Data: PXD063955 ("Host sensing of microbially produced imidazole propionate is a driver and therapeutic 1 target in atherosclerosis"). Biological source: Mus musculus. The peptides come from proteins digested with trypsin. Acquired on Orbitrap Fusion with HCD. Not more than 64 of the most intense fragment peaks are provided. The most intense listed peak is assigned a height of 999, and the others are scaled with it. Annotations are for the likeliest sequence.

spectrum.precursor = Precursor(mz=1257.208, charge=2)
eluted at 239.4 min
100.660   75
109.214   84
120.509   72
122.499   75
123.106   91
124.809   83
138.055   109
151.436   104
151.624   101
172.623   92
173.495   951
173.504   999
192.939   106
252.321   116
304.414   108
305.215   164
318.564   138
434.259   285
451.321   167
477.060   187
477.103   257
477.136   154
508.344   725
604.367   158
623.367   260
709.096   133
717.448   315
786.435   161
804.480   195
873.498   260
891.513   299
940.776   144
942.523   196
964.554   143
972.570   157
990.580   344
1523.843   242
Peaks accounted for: 305.215 cleaved tag; 434.259 b1; 451.321 y1; 508.344 y2; 604.367 b3; 623.367 y3; 717.448 b4; 786.435 y4; 804.480 b5; 873.498 b6-H2O; 891.513 b6; 942.523 y6; 972.570 b7-H2O; 990.580 b7; 1523.843 y13
Rank 1: [TMTpro]-ELGLSSVPASGGLVGVYN[Deamidated]GK[TMTpro]
Estimated confidence: 99%
Other contenders: n/a
Neutral mass: 2512.401 Da; Residues whose order the peaks leave open: L2-G3, P8-V14, G15-V16